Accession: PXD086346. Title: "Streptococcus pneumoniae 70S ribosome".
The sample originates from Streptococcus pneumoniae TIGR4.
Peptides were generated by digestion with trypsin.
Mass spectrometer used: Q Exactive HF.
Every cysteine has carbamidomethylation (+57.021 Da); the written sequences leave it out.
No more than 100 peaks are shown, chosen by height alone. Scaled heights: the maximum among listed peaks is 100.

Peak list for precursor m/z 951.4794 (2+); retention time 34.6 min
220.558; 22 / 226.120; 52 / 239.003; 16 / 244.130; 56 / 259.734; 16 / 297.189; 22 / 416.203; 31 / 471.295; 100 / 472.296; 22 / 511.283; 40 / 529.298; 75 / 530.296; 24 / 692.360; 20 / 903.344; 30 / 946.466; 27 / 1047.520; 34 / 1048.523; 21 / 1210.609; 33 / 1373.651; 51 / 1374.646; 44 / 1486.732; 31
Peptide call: ATDKIYYTHSNHPGGLK
How sure: 0.90
Formula: C85H128N24O26; Theoretical neutral mass: 1900.9432 Da; Precursor error: +0.6 ppm; Source protein: Large ribosomal subunit protein uL13 (rplM, A0A0H2UNF0); Protein positions: 71-87; Taxon: Streptococcus pneumoniae; Residues the ladder does not order: A1-K4, H9-H12, P13-K17
Peak labels:
- y5, 471.295
- b5, 529.298
- internal DK, 244.130
- y12, 1373.651
- y12 isotope, 1374.646
- b5-H2O, 511.283
- y10, 1047.520
- y11, 1210.609
- y13, 1486.732
- y9, 946.466
- y5 isotope, 472.296
- y10 isotope, 1048.523
- b6, 692.360